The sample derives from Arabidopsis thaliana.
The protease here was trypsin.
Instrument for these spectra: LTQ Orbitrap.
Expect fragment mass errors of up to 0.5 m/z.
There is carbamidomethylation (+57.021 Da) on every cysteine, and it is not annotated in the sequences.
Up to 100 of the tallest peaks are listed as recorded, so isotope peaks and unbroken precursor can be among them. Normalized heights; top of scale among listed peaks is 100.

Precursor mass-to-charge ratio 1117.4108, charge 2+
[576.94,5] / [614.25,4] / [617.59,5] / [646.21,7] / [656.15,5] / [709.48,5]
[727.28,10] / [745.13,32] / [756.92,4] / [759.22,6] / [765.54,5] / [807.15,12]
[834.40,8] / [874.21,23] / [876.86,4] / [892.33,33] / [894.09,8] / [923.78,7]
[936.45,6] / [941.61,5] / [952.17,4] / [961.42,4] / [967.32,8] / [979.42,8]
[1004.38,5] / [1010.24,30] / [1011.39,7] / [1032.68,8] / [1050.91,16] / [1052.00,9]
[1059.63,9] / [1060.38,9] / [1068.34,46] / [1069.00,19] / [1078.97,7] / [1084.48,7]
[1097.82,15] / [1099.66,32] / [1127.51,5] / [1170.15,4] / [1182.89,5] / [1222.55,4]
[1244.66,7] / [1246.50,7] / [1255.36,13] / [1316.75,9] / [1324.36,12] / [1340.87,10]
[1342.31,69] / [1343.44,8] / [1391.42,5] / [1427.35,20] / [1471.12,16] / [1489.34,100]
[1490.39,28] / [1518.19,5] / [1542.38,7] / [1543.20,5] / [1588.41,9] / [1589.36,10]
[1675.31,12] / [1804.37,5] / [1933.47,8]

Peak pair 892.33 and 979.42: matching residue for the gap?
Gap of 87.09 observed, consistent with residue mass 87.03 for serine (S).

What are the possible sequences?
1) VMAADASVFSFGDEDDFES(ph)D, probability 99%

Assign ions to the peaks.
{"1489.34": "y12", "1342.31": "y11", "1068.34": "precursor-98^2", "892.33": "b9", "745.13": "b8", "1010.24": "y9-98", "874.21": "b9-18", "1427.35": "b14", "1050.91": "y8", "1255.36": "y10", "807.15": "y6", "1324.36": "y11-18", "1675.31": "y14", "727.28": "b8-18", "1589.36": "y13 isotope", "1052.00": "y8 isotope", "1588.41": "y13", "1933.47": "b18", "979.42": "b10", "1343.44": "y11 isotope", "1542.38": "b15", "1011.39": "y9-98 isotope", "646.21": "b7", "1391.42": "y12-98", "1543.20": "b15 isotope", "576.94": "y4", "961.42": "b10-18"}

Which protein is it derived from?
Phosphatidylinositol 3,4,5-trisphosphate 3-phosphatase and protein-tyrosine-phosphatase PTEN2A (PTEN2A, Q9LT75), residues 592 to 611; number of other genes with the same peptide: 1.

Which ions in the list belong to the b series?
b7, b8, b9, b10, b14, b15 and b18.

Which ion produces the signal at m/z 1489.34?
For m/z 1489.34, the assignment is y12: the last 12 residues (FSFGDEDDFESD), charge 1+.